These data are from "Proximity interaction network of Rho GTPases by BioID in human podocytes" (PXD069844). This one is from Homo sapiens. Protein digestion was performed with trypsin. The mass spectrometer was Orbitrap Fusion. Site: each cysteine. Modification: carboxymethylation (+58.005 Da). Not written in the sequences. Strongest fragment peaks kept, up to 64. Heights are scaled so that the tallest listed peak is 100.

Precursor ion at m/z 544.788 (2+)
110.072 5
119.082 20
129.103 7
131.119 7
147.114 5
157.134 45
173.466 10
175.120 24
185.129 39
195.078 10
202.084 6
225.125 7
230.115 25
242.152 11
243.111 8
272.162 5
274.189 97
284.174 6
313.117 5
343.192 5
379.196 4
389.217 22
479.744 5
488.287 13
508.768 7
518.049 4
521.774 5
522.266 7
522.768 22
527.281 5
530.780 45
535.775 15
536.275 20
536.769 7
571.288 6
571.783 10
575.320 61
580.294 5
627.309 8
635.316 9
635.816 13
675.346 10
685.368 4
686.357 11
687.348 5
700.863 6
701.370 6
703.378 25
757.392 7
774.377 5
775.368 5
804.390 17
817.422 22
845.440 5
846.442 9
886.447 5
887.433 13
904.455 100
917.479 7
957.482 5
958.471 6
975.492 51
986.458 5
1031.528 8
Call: unassigned
Observed mass: 1087.561 Da